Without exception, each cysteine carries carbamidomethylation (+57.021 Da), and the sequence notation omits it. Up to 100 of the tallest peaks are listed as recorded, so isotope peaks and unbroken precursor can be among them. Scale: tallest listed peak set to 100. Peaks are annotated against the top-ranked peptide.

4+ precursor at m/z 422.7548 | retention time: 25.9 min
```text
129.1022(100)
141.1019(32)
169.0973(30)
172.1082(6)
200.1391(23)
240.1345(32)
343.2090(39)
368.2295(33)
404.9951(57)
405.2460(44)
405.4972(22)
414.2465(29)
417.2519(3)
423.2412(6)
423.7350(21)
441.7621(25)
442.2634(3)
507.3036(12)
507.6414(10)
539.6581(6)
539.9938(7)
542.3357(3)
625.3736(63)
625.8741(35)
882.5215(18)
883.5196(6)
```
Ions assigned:
m/z 343.2090: y3 +PAR
m/z 172.1082: y3(2+)
m/z 414.2465: y4 +A
m/z 542.3357: y5 +K
m/z 882.5215: y9
m/z 441.7621: y9(2+)
m/z 625.3736: y13(2+)
m/z 417.2519: y13(3+)
m/z 507.3036: y16(3+) +AAK
m/z 539.6581: y17(3+) +P
m/z 404.9951: y17(4+)
m/z 169.0973: b2 +AP
m/z 240.1345: b3 +A
m/z 141.1019: a2
m/z 200.1391: AK internal
m/z 368.2295: PAAK internal
m/z 405.2460: y17(4+) 13C
m/z 405.4972: y17(4+) 13C2
m/z 442.2634: y9(2+) 13C
m/z 507.6414: y16(3+) 13C
m/z 539.9938: y17(3+) 13C
m/z 625.8741: y13(2+) 13C
m/z 883.5196: y9 13C
Call: APAAKPAAKPAATKAPAR (prob. 90%)
Mass error: +0.5 ppm; Matched intensity: 81%; Backbone bonds with an ion: 8 of 17; Taxon: Pseudomonas putida; Observed mass: 1686.990 Da

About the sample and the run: Source species: Pseudomonas putida KT2440. Experimental condition: strain: PaW85 (KT2440 isogenic); material: whole cells; genotype: truA deletion; medium: M9 glucose + casamino acids; time: mid-log phase. Proteins were proteolysed with trypsin. The measurements were made on LTQ Orbitrap XL.